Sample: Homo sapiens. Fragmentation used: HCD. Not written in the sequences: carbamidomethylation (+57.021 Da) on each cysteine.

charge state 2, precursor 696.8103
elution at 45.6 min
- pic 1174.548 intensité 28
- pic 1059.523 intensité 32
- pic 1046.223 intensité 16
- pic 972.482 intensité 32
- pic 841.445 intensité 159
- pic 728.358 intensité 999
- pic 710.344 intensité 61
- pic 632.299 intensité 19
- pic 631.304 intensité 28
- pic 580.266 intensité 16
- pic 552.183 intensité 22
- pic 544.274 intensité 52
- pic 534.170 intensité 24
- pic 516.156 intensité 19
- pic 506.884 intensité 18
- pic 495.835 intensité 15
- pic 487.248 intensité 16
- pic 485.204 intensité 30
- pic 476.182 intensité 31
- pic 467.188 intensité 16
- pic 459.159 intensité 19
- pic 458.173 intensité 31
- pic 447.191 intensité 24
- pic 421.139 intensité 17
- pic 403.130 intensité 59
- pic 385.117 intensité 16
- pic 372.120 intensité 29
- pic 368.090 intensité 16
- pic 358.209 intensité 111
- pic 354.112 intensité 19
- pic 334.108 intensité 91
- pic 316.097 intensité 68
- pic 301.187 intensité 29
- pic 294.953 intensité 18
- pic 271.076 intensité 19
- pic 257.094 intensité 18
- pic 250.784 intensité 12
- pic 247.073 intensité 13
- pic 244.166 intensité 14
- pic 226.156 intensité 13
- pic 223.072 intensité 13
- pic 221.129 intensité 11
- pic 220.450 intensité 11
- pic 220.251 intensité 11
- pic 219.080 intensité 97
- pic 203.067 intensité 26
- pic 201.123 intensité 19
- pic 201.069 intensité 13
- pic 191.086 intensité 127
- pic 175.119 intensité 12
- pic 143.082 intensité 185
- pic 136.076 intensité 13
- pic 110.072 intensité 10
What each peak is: a2 191.086, b2-H2O 201.069, internal DS 203.067, b2 219.080, y2-H2O 226.156, y2 244.166, internal MD 247.073, y3 301.187, b3-H2O 316.097, b3 334.108, y4 358.209, b4-H2O 403.130, b4 421.139, internal DSML 447.191, y5 487.248, b5-H2O 534.170, y6 544.274, b5 552.183, y7 631.304, y8-H2O 710.344, y8 728.358, y9 841.445, y10 972.482, y11 1059.523, y12 1174.548
Candidate peptides:
#1 SMDSMLPSGEGGPK	99%
Molecular formula: C56H93N15O22S2; Calculated monoisotopic mass: 1391.6061 Da; Precursor mass error: -0.0 ppm; Matched intensity: 77%; Backbone bonds with an ion: 11 of 13; Protein match: Basic helix-loop-helix ARNT-like protein 1 (BMAL1, O00327); Location: 462-475; Measured neutral mass: 1391.606 Da; Residues the ladder does not order: S1-M2, P13-K14